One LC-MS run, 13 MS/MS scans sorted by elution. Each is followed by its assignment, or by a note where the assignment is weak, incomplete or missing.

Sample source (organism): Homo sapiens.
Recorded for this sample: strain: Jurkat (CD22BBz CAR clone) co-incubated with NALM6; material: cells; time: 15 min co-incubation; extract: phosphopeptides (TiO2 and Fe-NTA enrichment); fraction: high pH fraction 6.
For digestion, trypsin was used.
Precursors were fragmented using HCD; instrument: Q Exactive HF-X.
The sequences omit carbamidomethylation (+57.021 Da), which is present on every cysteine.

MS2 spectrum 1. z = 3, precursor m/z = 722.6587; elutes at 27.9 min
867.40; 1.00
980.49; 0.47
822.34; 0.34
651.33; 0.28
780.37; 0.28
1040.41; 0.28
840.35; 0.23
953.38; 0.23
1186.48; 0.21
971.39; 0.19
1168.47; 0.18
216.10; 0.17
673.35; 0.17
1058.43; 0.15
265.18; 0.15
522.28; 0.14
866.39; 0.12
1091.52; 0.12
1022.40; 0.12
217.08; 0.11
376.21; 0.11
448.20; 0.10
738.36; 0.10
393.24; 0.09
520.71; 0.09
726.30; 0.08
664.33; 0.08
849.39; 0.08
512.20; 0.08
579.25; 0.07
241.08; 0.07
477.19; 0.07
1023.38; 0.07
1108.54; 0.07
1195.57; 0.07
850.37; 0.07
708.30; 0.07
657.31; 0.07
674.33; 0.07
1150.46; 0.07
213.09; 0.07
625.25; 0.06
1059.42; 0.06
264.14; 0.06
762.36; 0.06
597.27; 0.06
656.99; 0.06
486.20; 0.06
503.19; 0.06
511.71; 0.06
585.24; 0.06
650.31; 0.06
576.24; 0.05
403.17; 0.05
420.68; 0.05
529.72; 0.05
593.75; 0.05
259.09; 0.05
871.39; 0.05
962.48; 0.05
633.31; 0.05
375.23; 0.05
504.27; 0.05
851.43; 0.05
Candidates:
* ETQTHENMSQLSEEEQNK(+4.03): very high, 99%
PTMs: a SILAC label on K18
Calculated mass: 2164.9481 Da
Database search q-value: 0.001
Protein: Kanadaptin (SLC4A1AP, Q9BWU0)
Identified fragments: 265.18 y2 | 393.24 y3 | 522.28 y4 | 651.33 y5 | 780.37 y6 | 867.40 y7 | 980.49 y8 | 1108.54 y9 | 1195.57 y10 | 597.27 b5 | 726.30 b6 | 840.35 b7 | 420.68 b7++ | 971.39 b8 | 486.20 b8++ | 1058.43 b9 | 529.72 b9++ | 1186.48 b10 | 593.75 b10++ | 375.23 y3-H2O | 376.21 y3-NH3 | 504.27 y4-H2O | 633.31 y5-H2O | 762.36 y6-H2O | 849.39 y7-H2O | 850.37 y7-NH3 | 962.48 y8-H2O | 1091.52 y9-NH3 | 213.09 b2-H2O | 579.25 b5-H2O | 708.30 b6-H2O | 822.34 b7-H2O | 953.38 b8-H2O | 477.19 b8-H2O++ | 1040.41 b9-H2O | 520.71 b9-H2O++ | 1168.47 b10-H2O | 585.24 b10-NH3++ | 216.10 int. SQ | 217.08 int. SE | 241.08 int. EE-H2O | 259.09 int. EE

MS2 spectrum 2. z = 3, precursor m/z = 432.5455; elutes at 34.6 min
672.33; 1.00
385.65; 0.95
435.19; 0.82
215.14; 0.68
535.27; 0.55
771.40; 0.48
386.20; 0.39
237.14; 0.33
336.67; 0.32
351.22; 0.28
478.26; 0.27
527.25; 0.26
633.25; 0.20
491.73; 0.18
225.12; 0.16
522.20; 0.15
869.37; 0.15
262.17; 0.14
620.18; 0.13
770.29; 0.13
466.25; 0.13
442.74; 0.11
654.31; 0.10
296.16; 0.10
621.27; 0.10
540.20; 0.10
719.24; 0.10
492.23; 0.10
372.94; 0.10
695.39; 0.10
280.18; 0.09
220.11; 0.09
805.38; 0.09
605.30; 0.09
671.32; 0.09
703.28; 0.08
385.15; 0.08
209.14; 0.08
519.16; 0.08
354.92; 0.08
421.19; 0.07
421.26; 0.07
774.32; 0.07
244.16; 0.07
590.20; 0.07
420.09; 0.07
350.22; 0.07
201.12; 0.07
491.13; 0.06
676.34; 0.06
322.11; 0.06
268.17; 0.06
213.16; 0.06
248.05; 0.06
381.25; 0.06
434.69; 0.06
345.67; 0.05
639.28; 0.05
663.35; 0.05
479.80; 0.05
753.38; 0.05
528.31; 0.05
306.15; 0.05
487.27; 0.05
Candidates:
* EIAIVHS(+79.97)DAEK(+4.03): very high, 99%
PTMs: phosphorylation on S7 and a SILAC label on K11
Calculated mass: 1294.6108 Da
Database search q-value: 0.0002
Protein: Pinin (PNN, Q9H307)
Identified fragments: 280.18 y2 | 351.22 y3 | 466.25 y4 | 633.25 y5 | 385.65 y6++ | 869.37 y7 | 435.19 y7++ | 491.73 y8++ | 527.25 y9++ | 262.17 y2-H2O | 535.27 y5-H3PO4 | 672.33 y6-H3PO4 | 336.67 y6-H3PO4++ | 771.40 y7-H3PO4 | 386.20 y7-H3PO4++ | 442.74 y8-H3PO4++ | 478.26 y9-H3PO4++ | 225.12 b2-H2O | 296.16 b3-H2O | 215.14 a2 | 209.14 int. VH-CO | 213.16 int. IV | 237.14 int. VH | 350.22 int. IVH | 420.09 int. HS(+79.97)D | 421.26 int. AIVH | 491.13 int. HS(+79.97)DA | 519.16 int. VHS(+79.97)D

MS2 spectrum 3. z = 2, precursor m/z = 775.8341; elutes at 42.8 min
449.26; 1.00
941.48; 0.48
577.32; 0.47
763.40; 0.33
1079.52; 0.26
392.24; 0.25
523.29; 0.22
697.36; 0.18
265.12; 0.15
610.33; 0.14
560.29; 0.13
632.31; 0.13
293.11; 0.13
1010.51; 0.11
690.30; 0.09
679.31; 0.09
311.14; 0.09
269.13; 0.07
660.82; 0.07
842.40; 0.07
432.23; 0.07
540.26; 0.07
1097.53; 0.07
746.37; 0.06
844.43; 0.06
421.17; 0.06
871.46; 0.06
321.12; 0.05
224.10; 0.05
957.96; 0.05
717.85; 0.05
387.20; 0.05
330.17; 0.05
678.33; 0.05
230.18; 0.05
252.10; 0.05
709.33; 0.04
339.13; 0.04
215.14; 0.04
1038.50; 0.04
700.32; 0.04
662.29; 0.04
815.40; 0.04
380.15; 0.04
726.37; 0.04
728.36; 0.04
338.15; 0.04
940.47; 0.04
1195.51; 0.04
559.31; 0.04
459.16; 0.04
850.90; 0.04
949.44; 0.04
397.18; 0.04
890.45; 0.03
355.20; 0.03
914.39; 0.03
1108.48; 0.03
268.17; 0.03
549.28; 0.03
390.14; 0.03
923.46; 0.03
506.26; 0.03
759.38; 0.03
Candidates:
* NGPSSS(+79.97)PFSSPASSR(+6.02): very high, 99%
PTMs: phosphorylation on S6 and a heavy SILAC label on R15
Calculated mass: 1549.6505 Da
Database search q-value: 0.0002
Identified fragments: 268.17 y2 | 355.20 y3 | 523.29 y5 | 610.33 y6 | 697.36 y7 | 844.43 y8 | 941.48 y9 | 1108.48 y10 | 1195.51 y11 | 690.30 y13++ | 269.13 b3 | 923.46 y9-H2O | 1010.51 y10-H3PO4 | 1097.53 y11-H3PO4 | 549.28 y11-H3PO4++ | 252.10 b3-NH3 | 338.15 b4-H2O | 339.13 b4-NH3

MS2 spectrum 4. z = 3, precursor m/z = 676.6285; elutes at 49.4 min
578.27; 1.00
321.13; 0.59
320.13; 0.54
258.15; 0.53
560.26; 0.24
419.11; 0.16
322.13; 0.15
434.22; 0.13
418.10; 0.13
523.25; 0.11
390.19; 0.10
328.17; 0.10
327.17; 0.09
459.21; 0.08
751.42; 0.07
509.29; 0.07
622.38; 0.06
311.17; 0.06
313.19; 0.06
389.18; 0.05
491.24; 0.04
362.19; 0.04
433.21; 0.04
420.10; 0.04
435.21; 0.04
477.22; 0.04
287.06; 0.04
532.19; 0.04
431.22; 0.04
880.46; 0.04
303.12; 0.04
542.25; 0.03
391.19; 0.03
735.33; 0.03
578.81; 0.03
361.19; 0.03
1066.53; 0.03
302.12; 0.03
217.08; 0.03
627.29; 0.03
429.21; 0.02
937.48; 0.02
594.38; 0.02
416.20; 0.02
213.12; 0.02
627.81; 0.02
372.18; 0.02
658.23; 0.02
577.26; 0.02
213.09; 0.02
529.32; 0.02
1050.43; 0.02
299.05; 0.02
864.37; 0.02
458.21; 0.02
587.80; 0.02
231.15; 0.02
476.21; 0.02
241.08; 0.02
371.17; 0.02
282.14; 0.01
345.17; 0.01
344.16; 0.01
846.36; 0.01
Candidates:
* R(+6.02)AFQLEEGEET(+79.97)EPDCK(+4.03): high, 90%
PTMs: a heavy SILAC label on R1, phosphorylation on T11 and a SILAC label on K16
Calculated mass: 2026.8588 Da
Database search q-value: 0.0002
Protein: Coilin (COIL, P38432)
Identified fragments: 311.17 y2 | 523.25 y4 | 509.29 b4 | 622.38 b5 | 751.42 b6 | 880.46 b7 | 937.48 b8 | 1066.53 b9 | 735.33 y6-H3PO4 | 864.37 y7-H3PO4 | 1050.43 y9-H3PO4 | 594.38 a5

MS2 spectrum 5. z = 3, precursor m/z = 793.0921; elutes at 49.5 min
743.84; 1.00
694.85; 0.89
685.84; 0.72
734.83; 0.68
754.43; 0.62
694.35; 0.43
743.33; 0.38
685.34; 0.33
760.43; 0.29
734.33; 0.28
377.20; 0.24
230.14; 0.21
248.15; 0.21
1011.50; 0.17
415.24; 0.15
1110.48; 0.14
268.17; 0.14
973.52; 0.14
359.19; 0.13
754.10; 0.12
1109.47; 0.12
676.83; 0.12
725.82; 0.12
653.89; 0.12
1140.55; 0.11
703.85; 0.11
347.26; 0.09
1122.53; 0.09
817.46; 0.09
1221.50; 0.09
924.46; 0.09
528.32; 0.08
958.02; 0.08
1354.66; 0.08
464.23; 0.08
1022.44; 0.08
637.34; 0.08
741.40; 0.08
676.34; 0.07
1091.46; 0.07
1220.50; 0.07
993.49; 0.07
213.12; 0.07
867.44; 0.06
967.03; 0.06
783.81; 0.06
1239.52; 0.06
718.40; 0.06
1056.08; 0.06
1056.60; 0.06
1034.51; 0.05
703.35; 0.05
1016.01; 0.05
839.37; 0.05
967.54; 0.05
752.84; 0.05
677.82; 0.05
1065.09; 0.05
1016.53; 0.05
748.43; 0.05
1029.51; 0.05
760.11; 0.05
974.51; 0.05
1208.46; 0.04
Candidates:
* R(+6.02)PTSNGVVSS(+79.97)PNSTSR(+6.02)PTLPVK(+4.03): very low, 25%
* R(+6.02)PTSNGVVS(+79.97)SPNSTSR(+6.02)PTLPVK(+4.03): very low, 15%
Identified fragments for the first candidate: 347.26 y3 | 653.89 y12++ | 718.40 b7 | 817.46 b8 | 1016.01 b19++ | 973.52 b10-H3PO4 | 967.03 b19-H3PO4++ | 1065.09 b21-H3PO4++ | 760.43 precursor-H3PO4+++

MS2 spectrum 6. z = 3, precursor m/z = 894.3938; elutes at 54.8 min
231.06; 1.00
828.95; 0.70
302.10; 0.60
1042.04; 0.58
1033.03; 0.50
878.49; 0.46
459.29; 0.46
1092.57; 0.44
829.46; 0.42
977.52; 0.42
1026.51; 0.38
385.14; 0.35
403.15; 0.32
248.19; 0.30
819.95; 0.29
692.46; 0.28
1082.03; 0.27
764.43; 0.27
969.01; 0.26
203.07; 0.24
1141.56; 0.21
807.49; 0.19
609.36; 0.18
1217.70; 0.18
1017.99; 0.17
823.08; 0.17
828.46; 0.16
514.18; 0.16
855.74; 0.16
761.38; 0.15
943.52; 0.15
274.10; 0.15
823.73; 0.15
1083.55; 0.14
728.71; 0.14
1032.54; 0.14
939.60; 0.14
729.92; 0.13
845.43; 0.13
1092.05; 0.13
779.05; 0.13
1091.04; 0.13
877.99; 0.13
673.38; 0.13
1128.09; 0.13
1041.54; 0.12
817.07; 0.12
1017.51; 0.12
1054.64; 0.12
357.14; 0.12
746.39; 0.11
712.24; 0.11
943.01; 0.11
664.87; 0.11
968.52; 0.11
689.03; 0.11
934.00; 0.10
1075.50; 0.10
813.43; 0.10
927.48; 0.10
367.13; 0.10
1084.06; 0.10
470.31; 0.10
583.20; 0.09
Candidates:
* DDATES(+79.97)EVES(+79.97)LQYDK(+4.03)DTK(+4.03)PNPK(+4.03): very high, 99%
PTMs: phosphorylation on S6, phosphorylation on S10, a SILAC label on K15, a SILAC label on K18 and a SILAC label on K22
Calculated mass: 2680.1584 Da
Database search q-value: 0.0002
Protein: Centrosomal protein of 120 kDa (CEP120, Q8N960)
Identified fragments: 248.19 y2 | 459.29 y4 | 692.46 y6 | 807.49 y7 | 939.60 y8 | 470.31 y8++ | 1054.64 y9 | 1217.70 y10 | 609.36 y10++ | 673.38 y11++ | 729.92 y12++ | 813.43 y13++ | 927.48 y15++ | 1075.50 y17++ | 231.06 b2 | 302.10 b3 | 403.15 b4 | 664.87 y11-NH3++ | 764.43 y13-H3PO4++ | 828.95 y14-H3PO4++ | 878.49 y15-H3PO4++ | 943.01 y16-H3PO4++ | 1026.51 y17-H3PO4++ | 1091.04 y18-H3PO4++ | 1141.56 y19-H3PO4++ | 385.14 b4-H2O | 514.18 b5-H2O | 203.07 a2 | 274.10 a3 | 943.52 y16-H3PO4++ M+1

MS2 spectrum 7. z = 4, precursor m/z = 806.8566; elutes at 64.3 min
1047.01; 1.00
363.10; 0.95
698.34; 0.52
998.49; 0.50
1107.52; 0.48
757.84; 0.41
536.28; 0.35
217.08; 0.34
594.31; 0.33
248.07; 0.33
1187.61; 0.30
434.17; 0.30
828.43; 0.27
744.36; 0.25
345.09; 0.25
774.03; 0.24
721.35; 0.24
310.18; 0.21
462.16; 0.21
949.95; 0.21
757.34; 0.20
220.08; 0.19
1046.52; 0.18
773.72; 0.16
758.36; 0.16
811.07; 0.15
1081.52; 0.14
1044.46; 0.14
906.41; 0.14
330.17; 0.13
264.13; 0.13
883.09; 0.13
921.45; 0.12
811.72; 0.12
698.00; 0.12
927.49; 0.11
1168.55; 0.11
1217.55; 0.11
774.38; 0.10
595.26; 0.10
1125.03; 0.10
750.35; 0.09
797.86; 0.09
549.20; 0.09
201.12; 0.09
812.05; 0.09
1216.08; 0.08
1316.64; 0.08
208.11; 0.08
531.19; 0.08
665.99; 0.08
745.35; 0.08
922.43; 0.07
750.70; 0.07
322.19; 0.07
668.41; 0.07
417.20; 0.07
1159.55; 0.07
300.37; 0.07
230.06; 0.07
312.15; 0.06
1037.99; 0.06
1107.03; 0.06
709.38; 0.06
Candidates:
* CSDVSELSSS(+79.97)PPGPYHQEPYVCK(+4.03)PEER(+6.02): high, 95%
PTMs: phosphorylation on S10, a SILAC label on K23 and a heavy SILAC label on R27
Calculated mass: 3223.3873 Da
Protein: 5'-AMP-activated protein kinase subunit beta-1 (PRKAB1, Q9Y478)
Identified fragments: 310.18 y2 | 536.28 y4 | 668.41 y5 | 828.43 y6 | 927.49 y7 | 1187.61 y9 | 594.31 y9++ | 921.45 y14++ | 949.95 y15++ | 998.49 y16++ | 665.99 y16+++ | 1047.01 y17++ | 698.34 y17+++ | 1217.55 y20++ | 248.07 b2 | 363.10 b3 | 462.16 b4 | 549.20 b5 | 1081.52 y18-H3PO4++ | 1125.03 y19-H3PO4++ | 1168.55 y20-H3PO4++ | 230.06 b2-H2O | 345.09 b3-H2O | 531.19 b5-H2O | 220.08 a2 | 434.17 a4 | 201.12 int. LS | 217.08 int. SE | 312.15 int. SEL-H2O | 330.17 int. SEL | 417.20 int. SELS

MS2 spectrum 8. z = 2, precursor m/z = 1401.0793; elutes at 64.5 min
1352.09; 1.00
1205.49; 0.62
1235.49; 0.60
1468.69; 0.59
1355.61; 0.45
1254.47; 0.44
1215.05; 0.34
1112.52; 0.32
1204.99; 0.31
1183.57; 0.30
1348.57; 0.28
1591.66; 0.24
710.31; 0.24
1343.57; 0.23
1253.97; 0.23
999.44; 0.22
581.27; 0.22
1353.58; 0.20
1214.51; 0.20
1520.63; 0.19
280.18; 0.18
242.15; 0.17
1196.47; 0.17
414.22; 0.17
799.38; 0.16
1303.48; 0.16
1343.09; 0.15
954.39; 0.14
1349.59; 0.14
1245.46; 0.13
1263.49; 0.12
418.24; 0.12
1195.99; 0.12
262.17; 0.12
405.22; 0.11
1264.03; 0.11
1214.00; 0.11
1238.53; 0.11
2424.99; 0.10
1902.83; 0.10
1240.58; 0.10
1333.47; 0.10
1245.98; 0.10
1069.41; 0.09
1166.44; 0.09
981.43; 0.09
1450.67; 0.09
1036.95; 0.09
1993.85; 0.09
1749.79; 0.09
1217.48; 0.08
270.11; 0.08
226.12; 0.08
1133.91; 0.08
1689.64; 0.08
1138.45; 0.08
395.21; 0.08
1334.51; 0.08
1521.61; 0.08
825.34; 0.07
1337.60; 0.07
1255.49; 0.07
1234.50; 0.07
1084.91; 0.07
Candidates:
* VESLSDGSSHIAGDLPS(+79.97)DEDEGEDEK(+4.03): very high, 99%
PTMs: phosphorylation on S17 and a SILAC label on K26
Calculated mass: 2800.1386 Da
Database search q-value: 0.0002
Protein: Zinc finger and BTB domain-containing protein 18 (ZBTB18, Q99592)
Identified fragments: 280.18 y2 | 395.21 y3 | 581.27 y5 | 710.31 y6 | 825.34 y7 | 954.39 y8 | 1069.41 y9 | 1333.47 y11 | 1689.64 y15 | 999.44 b10 | 1112.52 b11 | 1183.57 b12 | 1240.58 b13 | 1355.61 b14 | 1468.69 b15 | 262.17 y2-H2O | 1235.49 y11-H3PO4 | 1348.57 y12-H3PO4 | 1520.63 y14-H3PO4 | 1591.66 y15-H3PO4 | 1036.95 y20-H3PO4++ | 1234.50 y23-H2O++ | 981.43 b10-H2O | 1337.60 b14-H2O | 1450.67 b15-H2O | 1749.79 b18-H3PO4 | 1993.85 b20-H3PO4 | 1352.09 precursor-H3PO4++ | 242.15 int. IAG

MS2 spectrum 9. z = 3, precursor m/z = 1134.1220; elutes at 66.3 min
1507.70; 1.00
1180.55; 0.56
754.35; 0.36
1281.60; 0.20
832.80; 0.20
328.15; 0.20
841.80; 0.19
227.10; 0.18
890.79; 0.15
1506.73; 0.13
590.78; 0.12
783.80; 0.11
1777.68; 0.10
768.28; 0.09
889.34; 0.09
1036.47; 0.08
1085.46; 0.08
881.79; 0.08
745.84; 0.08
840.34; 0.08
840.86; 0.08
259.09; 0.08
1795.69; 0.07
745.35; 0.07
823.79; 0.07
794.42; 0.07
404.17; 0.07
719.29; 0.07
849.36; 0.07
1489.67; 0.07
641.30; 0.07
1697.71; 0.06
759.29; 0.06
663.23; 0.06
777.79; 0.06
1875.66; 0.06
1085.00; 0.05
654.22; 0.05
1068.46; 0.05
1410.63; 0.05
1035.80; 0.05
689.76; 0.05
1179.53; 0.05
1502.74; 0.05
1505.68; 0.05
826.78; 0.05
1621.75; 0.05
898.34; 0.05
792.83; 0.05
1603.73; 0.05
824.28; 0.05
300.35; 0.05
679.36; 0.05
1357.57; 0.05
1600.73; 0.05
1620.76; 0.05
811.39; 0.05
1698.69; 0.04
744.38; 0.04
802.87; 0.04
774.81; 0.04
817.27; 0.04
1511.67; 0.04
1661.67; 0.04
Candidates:
* EHHPEEGS(+79.97)SGS(+79.97)EVEEIPETPCESQGEELK(+4.03): very low, 30%
* EHHPEEGS(+79.97)S(+79.97)GSEVEEIPETPCESQGEELK(+4.03): very low, 30%
* EHHPEEGSS(+79.97)GS(+79.97)EVEEIPETPCESQGEELK(+4.03): very low, 30%
Protein: TP53-binding protein 1 (TP53BP1, Q12888)
Identified fragments for the first candidate: 794.42 y7 | 1180.55 y10 | 590.78 y10++ | 1281.60 y11 | 641.30 y11++ | 1410.63 y12 | 1507.70 y13 | 754.35 y13++ | 1620.76 y14 | 404.17 b3 | 890.79 b15++ | 1489.67 y13-H2O | 745.35 y13-H2O++ | 745.84 y13-NH3++ | 1603.73 y14-NH3 | 663.23 b12-H3PO4++ | 817.27 b14-H2O++ | 841.80 b15-H3PO4++ | 881.79 b15-H2O++ | 1795.69 b16-H3PO4 | 1875.66 b16-H2O | 898.34 b16-H3PO4++ | 227.10 int. PE | 259.09 int. EE | 328.15 int. PET | 1621.75 y14 M+1

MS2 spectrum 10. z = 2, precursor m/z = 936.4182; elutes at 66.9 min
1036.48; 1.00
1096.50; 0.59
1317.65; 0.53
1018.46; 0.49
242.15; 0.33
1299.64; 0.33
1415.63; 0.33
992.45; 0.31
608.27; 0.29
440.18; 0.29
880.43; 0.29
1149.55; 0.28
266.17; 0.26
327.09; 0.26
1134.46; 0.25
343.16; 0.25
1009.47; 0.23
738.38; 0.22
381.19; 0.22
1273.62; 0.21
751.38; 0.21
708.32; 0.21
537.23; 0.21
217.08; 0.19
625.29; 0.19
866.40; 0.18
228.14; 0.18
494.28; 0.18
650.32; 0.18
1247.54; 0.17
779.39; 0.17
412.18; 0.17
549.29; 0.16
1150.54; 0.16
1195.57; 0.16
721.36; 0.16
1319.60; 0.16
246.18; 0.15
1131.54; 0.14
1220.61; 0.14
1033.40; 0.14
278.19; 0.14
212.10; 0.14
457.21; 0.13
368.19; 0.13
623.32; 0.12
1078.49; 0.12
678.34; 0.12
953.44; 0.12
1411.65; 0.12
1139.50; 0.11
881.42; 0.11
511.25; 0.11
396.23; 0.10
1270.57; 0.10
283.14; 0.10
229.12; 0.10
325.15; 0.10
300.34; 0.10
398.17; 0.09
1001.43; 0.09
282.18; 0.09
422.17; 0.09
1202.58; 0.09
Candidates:
* GGIDNPAITS(+79.97)DQELDDK(+4.03): moderate, 65%
* GGIDNPAIT(+79.97)SDQELDDK(+4.03): very low, 35%
Protein: Rho GTPase-activating protein 5 (ARHGAP5, Q13017)
Identified fragments for the first candidate: 266.17 y2 | 381.19 y3 | 494.28 y4 | 623.32 y5 | 751.38 y6 | 866.40 y7 | 1033.40 y8 | 1134.46 y9 | 1247.54 y10 | 1415.63 y12 | 708.32 y12++ | 228.14 b3 | 343.16 b4 | 457.21 b5 | 625.29 b7 | 738.38 b8 | 1036.48 y9-H3PO4 | 1149.55 y10-H3PO4 | 1220.61 y11-H3PO4 | 1317.65 y12-H3PO4 | 325.15 b4-H2O | 440.18 b5-NH3 | 537.23 b6-NH3 | 608.27 b7-NH3 | 721.36 b8-NH3 | 212.10 int. NP | 229.12 int. ID | 282.18 int. PAI | 283.14 int. NPA | 396.23 int. NPAI | 398.17 int. DNPA

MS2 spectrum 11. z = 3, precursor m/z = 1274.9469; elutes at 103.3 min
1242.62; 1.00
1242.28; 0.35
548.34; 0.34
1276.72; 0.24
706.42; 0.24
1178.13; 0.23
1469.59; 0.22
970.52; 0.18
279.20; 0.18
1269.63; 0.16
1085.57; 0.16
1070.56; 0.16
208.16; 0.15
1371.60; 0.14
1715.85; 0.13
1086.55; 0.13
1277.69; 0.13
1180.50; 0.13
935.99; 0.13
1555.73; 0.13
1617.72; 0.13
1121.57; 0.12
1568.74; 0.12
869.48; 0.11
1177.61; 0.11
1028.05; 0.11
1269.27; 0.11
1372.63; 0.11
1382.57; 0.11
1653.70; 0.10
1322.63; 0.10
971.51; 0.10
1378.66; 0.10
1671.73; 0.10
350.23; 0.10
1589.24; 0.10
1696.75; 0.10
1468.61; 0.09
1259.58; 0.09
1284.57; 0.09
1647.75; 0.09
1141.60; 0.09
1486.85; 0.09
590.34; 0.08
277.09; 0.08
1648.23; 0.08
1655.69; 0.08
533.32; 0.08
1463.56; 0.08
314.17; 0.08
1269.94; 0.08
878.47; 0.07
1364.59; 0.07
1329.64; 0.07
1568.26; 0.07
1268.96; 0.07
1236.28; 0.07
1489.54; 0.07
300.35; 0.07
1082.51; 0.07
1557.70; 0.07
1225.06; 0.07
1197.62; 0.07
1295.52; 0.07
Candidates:
* K(+4.03)EGITGPPADSSK(+4.03)PIGPDDAIDALSSDFTCGS(+79.97)PTAAGK(+4.03): high, 90%
* K(+4.03)EGITGPPADSSK(+4.03)PIGPDDAIDALSSDFT(+79.97)CGSPTAAGK(+4.03): very low, 10%
PTMs: a SILAC label on K1, a SILAC label on K13, phosphorylation on S32 and a SILAC label on K38
Calculated mass: 3821.8096 Da
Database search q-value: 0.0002
Protein: Calpastatin (CAST, P20810)
Identified fragments for the first candidate: 208.16 y2 | 279.20 y3 | 350.23 y4 | 548.34 y6 | 1180.50 y11 | 1295.52 y12 | 1382.57 y13 | 1469.59 y14 | 1653.70 y16 | 1568.74 y31++ | 533.32 b5 | 590.34 b6 | 970.52 b10 | 1276.72 b13 | 1486.85 b15 | 878.47 b18++ | 935.99 b19++ | 971.51 b20++ | 1028.05 b21++ | 1085.57 b22++ | 1177.61 b24++ | 1082.51 y11-H3PO4 | 1284.57 y13-H3PO4 | 1371.60 y14-H3PO4 | 1555.73 y16-H3PO4 | 1225.06 y25-H3PO4++ | 1568.26 y32-H3PO4++ | 869.48 b18-H2O++ | 1589.24 b32-H3PO4++ | 1242.28 precursor-H3PO4+++ | 1268.96 precursor-H2O+++ | 1269.27 precursor-NH3+++ | 1242.62 precursor-H3PO4+++ M+1

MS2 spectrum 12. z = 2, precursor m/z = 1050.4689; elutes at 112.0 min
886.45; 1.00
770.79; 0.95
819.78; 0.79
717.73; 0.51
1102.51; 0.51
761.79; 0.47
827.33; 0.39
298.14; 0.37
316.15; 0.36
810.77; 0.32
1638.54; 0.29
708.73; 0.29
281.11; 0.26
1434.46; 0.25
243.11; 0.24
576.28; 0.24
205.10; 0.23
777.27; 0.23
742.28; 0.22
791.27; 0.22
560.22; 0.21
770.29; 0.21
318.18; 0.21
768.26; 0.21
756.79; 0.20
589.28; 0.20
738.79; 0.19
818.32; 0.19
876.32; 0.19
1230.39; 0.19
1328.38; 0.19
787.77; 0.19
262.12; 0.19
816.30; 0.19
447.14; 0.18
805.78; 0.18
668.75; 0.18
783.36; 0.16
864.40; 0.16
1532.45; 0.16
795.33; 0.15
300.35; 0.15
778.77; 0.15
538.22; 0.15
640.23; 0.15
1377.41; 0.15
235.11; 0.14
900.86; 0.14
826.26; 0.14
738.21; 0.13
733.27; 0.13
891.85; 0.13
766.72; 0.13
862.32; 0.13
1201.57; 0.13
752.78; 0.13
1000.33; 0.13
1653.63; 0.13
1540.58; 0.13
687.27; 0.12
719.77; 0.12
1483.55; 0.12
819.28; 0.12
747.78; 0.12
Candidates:
* DSLLDTS(+79.97)SVSEPNVSFVSH: very low, 35%
* DSLLDT(+79.97)SSVSEPNVSFVSH: very low, 25%
* DSLLDTSS(+79.97)VSEPNVSFVSH: very low, 20%
Identified fragments for the first candidate: 243.11 y2 | 576.28 y5 | 886.45 y8 | 1102.51 y10 | 316.15 b3 | 827.33 y15-H2O++ | 298.14 b3-H2O

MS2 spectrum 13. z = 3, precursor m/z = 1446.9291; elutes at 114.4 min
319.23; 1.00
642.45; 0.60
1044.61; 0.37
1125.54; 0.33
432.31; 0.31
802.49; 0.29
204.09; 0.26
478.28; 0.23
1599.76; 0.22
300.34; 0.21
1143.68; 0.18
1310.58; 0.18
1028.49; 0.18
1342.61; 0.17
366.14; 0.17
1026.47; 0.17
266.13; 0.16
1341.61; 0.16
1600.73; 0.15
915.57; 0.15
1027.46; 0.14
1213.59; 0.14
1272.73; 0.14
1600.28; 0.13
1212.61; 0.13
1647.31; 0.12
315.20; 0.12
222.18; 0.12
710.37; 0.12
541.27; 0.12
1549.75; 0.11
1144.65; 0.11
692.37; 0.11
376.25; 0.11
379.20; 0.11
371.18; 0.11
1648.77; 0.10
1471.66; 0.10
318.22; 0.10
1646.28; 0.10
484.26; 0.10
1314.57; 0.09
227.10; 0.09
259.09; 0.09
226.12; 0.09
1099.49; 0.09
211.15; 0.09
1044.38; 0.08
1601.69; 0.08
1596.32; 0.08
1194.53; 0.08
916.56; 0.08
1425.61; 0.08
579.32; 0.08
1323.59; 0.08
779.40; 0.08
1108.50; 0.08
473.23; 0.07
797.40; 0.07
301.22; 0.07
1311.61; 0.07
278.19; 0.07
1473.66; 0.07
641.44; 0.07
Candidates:
* HQIVTMSNDVSEEES(+79.97)EEEEEDS(+79.97)DEEEVELCPILPAK(+4.03): high, 85%
* HQIVTMSNDVS(+79.97)EEES(+79.97)EEEEEDSDEEEVELCPILPAK(+4.03): very low, 5%
* HQIVTMSNDVS(+79.97)EEESEEEEEDS(+79.97)DEEEVELCPILPAK(+4.03): very low, 5%
PTMs: phosphorylation on S15, phosphorylation on S22 and a SILAC label on K36
Calculated mass: 4337.7467 Da
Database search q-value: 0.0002
Protein: Nucleoplasmin-3 (NPM3, O75607)
Identified fragments for the first candidate: 222.18 y2 | 319.23 y3 | 432.31 y4 | 642.45 y6 | 802.49 y7 | 915.57 y8 | 1044.61 y9 | 1143.68 y10 | 1272.73 y11 | 266.13 b2 | 379.20 b3 | 478.28 b4 | 579.32 b5 | 710.37 b6 | 797.40 b7 | 1026.47 b9 | 1125.54 b10 | 1341.61 b12 | 301.22 y3-H2O | 779.40 b7-H2O | 1108.50 b10-NH3 | 1323.59 b12-H2O | 211.15 int. PI | 259.09 int. EE | 371.18 int. LCP | 484.26 int. LCPI | 1342.61 b12 M+1